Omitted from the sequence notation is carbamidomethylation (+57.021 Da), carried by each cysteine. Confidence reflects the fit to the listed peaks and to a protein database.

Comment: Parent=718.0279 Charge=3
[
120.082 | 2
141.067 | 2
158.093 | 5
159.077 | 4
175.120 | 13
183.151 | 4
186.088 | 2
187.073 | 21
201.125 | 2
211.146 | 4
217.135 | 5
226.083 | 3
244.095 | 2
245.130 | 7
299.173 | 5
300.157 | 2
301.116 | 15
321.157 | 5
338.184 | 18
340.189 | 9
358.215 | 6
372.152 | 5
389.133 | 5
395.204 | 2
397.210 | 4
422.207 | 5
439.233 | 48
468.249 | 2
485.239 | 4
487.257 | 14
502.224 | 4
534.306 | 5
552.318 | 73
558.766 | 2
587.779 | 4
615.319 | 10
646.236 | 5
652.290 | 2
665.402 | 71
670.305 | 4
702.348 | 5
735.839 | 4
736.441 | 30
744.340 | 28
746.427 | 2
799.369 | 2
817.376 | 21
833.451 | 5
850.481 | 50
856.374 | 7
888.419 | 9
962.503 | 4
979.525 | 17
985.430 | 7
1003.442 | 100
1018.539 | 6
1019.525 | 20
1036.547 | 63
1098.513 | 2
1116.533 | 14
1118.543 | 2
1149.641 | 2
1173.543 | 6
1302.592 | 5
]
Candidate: FPLEGASDADIGENALLTYR
P(correct): 95%
Calculated monoisotopic mass: 2151.0484 Da
Measured neutral mass: 2151.062 Da
Order not fixed by the main ion series: F1-P2, G5-A6
Labelled peaks:
[
120.082 | 2 "immonium F"
141.067 | 2 "int AS-H2O"
158.093 | 5 "y1-NH3"
159.077 | 4 "int AS"
175.120 | 13 "y1"
183.151 | 4 "int PL-CO"
186.088 | 2 "int NA"
187.073 | 21 "int EG"
201.125 | 2 "?"
211.146 | 4 "int PL"
217.135 | 5 "a2"
226.083 | 3 "int EN-H2O"
244.095 | 2 "int EN"
245.130 | 7 "b2"
299.173 | 5 "int NAL"
300.157 | 2 "int LEG"
301.116 | 15 "int GEN"
321.157 | 5 "y2-NH3"
338.184 | 18 "y2"
340.189 | 9 "int PLE"
358.215 | 6 "b3"
372.152 | 5 "int GENA"
389.133 | 5 "int SDAD"
395.204 | 2 "?"
397.210 | 4 "int PLEG"
422.207 | 5 "y3-NH3"
439.233 | 48 "y3"
468.249 | 2 "int PLEGA"
485.239 | 4 "?"
487.257 | 14 "b4"
502.224 | 4 "?"
534.306 | 5 "y4-H2O"
552.318 | 73 "y4"
558.766 | 2 "?"
587.779 | 4 "?"
615.319 | 10 "b6"
646.236 | 5 "?"
652.290 | 2 "?"
665.402 | 71 "y5"
670.305 | 4 "?"
702.348 | 5 "b7"
735.839 | 4 "?"
736.441 | 30 "y6"
744.340 | 28 "?"
746.427 | 2 "?"
799.369 | 2 "b8-H2O"
817.376 | 21 "b8"
833.451 | 5 "y7-NH3"
850.481 | 50 "y7"
856.374 | 7 "?"
888.419 | 9 "b9"
962.503 | 4 "y8-NH3"
979.525 | 17 "y8"
985.430 | 7 "b10-H2O"
1003.442 | 100 "b10"
1018.539 | 6 "y9-H2O"
1019.525 | 20 "y9-NH3"
1036.547 | 63 "y9"
1098.513 | 2 "b11-H2O"
1116.533 | 14 "b11"
1118.543 | 2 "?"
1149.641 | 2 "y10"
1173.543 | 6 "b12"
1302.592 | 5 "b13"
]

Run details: The sample was sourced from Homo sapiens. Cleaved with trypsin. Ions fragmented via HCD.